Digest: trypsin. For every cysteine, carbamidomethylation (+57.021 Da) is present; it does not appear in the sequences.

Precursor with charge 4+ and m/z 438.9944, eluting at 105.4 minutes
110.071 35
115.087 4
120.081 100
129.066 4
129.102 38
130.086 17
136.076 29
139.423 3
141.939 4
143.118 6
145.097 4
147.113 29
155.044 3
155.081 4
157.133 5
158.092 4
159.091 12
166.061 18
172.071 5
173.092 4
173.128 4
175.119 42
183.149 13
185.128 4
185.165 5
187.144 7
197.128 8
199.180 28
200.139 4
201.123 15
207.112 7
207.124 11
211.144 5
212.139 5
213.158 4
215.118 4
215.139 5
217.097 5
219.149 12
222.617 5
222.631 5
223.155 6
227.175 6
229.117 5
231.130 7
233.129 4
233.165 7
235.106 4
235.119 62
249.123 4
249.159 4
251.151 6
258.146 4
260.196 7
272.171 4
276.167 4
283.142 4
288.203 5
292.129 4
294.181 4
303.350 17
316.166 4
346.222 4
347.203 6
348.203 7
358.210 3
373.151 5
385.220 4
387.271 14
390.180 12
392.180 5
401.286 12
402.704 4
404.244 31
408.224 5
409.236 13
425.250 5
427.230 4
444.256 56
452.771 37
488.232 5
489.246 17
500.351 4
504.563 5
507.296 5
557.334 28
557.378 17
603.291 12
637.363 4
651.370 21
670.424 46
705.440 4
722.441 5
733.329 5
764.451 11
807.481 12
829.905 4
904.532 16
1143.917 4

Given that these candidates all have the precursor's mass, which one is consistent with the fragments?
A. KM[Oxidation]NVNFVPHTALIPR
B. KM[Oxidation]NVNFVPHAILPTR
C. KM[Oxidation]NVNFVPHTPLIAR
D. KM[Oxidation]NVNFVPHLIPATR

D fits best. b and y ions matched to peaks: 10 for A, 10 for B, 9 for C and 14 for D.

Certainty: 99%
Explained peaks:
175.119	y1
276.167	y2
347.203	y3
444.256	y4
222.631	y4^2
557.334	y5
670.424	y6
807.481	y7
404.244	y7^2
904.532	y8
452.771	y8^2
390.180	b3
489.246	b4
603.291	b5
158.092	y1-NH3
427.230	y4-NH3
212.139	b2-CH4SO
373.151	b3-NH3
425.250	b4-CH4SO
733.329	b6-NH3
145.097	int(AT-CO)
155.081	int(AT-H2O)
173.092	int(AT)
183.149	int(IP-CO)
197.128	int(VP)
199.180	int(LI-CO)
207.124	int(PH-CO)
211.144	int(IP)
223.155	int(HL-CO)
227.175	int(LI)
235.119	int(PH)
251.151	int(HL)
348.203	int(PHL)
110.071	immonium H
120.081	immonium F